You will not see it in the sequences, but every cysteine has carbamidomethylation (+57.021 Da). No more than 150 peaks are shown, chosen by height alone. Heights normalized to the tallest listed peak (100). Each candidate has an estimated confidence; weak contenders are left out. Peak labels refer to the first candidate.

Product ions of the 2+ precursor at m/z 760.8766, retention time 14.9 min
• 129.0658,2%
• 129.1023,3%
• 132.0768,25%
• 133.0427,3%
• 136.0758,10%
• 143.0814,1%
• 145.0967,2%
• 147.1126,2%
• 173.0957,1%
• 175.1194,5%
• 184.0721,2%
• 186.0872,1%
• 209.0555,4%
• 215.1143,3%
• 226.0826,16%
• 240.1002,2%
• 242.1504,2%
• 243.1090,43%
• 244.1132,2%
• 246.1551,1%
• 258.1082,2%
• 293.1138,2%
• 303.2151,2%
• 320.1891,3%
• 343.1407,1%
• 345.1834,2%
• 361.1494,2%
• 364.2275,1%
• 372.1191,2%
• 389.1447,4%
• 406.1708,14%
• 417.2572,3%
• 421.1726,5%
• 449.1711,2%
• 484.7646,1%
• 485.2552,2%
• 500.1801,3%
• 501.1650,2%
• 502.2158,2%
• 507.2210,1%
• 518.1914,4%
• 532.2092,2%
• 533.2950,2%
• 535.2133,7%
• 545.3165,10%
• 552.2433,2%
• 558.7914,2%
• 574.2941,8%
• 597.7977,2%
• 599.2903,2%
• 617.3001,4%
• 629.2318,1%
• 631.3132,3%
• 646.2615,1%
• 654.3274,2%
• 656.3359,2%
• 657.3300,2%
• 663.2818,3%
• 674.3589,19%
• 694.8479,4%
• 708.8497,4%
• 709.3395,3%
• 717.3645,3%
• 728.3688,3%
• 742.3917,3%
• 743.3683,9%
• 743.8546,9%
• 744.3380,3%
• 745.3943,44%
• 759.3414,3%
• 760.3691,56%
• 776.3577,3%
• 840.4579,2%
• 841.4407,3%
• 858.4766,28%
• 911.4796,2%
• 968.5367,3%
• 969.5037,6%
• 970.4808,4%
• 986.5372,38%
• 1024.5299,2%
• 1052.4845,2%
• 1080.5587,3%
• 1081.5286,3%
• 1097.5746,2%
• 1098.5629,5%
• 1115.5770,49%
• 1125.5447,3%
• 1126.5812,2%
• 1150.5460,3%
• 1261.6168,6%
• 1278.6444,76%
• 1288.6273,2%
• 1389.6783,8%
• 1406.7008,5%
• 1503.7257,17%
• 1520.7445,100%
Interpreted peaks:
precursor	1520.7445
y_10	1278.6444
y_9	1115.5770
b_2	243.1090
y_8	986.5372
b_2-NH3	226.0826
b_3	406.1708
imm(Y)	136.0758
y_11-NH3	1389.6783
b_4	535.2133
y_10-NH3	1261.6168
y_8-NH3	969.5037
y_11	1406.7008
y_9-NH3	1098.5629
y_1	175.1194
QYE internal	421.1726
b_3-NH3	389.1447
y_11-H2O 2+	694.8479
b_4-NH3	518.1914
a_2	215.1143
y_8-H2O	968.5367
y_10-NH3 2+	631.3132
y_9-H2O	1097.5746
b_2 isotope	244.1132
y_8-NH3 2+	485.2552
YE internal	293.1138
y_8-H2O 2+	484.7646
a_4	507.2210
Leading candidate: NQYEALVET[+27.9949]NRR
Confidence: 0.35
Close rivals: none of these (0.65)

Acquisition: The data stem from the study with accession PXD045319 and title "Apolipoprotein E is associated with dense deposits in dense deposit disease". Derived from Homo sapiens. The sample: material: laser-microdissected glomeruli (FFPE kidney biopsy). The peptides come from proteins digested with trypsin.